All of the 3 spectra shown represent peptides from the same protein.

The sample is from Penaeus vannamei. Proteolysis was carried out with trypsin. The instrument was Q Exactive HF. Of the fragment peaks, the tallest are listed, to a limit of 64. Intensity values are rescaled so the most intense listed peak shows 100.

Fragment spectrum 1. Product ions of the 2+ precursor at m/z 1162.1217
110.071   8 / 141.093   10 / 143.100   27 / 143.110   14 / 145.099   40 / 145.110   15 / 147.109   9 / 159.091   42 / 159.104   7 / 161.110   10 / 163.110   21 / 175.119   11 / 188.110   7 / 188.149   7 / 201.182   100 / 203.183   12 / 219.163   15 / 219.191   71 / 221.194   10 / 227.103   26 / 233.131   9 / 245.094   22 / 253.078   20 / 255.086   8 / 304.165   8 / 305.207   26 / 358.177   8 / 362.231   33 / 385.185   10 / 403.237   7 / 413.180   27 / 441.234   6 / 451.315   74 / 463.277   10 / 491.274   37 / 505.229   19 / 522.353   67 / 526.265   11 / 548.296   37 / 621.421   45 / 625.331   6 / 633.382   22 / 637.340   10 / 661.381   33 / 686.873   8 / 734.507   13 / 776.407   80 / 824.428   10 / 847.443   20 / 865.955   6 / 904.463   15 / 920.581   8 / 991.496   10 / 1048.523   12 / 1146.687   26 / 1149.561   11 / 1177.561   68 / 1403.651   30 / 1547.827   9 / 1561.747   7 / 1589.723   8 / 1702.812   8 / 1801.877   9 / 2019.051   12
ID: (+304.21)-GEGIDAGSGEPEWIVAK(+304.21)
Estimated confidence: confident
Fragment annotation: [(159.091, "immonium W"), (227.103, "internal EP"), (362.231, "b1"), (413.180, "internal PEW"), (451.315, "y1"), (463.277, "a2"), (491.274, "b2"), (522.353, "y2"), (526.265, "internal PEWI"), (548.296, "b3"), (621.421, "y3"), (625.331, "internal PEWIV"), (633.382, "a4"), (661.381, "b4"), (734.507, "y4"), (776.407, "b5"), (847.443, "b6"), (904.463, "b7"), (920.581, "y5"), (991.496, "b8"), (1048.523, "b9"), (1146.687, "y7"), (1149.561, "a10"), (1177.561, "b10"), (1403.651, "b12"), (1547.827, "y12"), (1589.723, "b13"), (1702.812, "b14"), (1801.877, "b15")]

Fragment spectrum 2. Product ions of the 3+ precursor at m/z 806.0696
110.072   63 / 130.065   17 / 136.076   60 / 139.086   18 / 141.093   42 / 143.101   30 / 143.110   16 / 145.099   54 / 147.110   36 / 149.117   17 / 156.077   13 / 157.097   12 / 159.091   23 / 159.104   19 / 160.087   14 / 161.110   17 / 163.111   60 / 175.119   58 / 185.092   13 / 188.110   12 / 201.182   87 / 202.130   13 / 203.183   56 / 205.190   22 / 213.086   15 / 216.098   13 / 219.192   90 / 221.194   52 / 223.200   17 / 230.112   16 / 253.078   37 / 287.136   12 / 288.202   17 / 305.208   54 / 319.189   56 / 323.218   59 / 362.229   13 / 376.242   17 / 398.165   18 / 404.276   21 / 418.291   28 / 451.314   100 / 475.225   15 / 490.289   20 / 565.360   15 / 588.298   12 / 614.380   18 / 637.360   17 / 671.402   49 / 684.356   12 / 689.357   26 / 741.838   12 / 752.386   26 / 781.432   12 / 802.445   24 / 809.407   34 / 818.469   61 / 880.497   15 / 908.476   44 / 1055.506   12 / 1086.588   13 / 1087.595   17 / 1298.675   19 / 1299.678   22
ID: (+304.21)-GGAFDGVM(+15.99)NDNTVFGYK(+304.21)
Estimated confidence: confident
Fragment annotation: [(136.076, "immonium Y"), (362.229, "b1"), (451.314, "y1"), (490.289, "b3"), (614.380, "y2"), (637.360, "b4"), (671.402, "y3"), (752.386, "b5"), (809.407, "b6"), (818.469, "y4"), (908.476, "b7"), (1055.506, "b8")]

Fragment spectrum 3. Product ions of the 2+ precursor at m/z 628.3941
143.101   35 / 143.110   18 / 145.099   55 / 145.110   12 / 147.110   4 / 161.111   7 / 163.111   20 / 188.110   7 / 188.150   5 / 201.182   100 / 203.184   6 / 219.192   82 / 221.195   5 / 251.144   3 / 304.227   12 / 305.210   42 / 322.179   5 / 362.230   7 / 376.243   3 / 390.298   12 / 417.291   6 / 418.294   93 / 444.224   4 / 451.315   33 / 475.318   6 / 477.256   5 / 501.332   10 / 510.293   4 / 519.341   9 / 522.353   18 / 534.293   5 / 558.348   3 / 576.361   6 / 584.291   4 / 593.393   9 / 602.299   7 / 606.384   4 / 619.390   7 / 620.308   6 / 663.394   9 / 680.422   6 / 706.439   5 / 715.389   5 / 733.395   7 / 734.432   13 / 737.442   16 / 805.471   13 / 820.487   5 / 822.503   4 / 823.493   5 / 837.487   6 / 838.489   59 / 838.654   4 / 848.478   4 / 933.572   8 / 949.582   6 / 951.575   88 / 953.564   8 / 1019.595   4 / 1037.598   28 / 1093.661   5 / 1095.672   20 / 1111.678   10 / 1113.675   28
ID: (+304.21)-ITGSAAK(+304.21)
Estimated confidence: confident
Fragment annotation: [(305.210, "whole tag"), (390.298, "a1"), (418.294, "b1"), (451.315, "y1"), (501.332, "b2-H2O"), (519.341, "b2"), (522.353, "y2"), (558.348, "b3-H2O"), (576.361, "b3"), (593.393, "y3"), (619.390, "precursor-H2O 2+"), (663.394, "b4"), (680.422, "y4"), (706.439, "a5"), (734.432, "b5"), (737.442, "y5"), (805.471, "b6"), (838.489, "y6")]

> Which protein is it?
EH domain-containing protein 1 (C7M84_003308, A0A3R7N5R2).

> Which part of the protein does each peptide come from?
GGAFDGVMNDNTVFGYK (388-404), GEGIDAGSGEPEWIVAK (406-422), ITGSAAK (441-447).

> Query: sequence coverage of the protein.
The protein has 514 residues and they cover 41 of them (8%).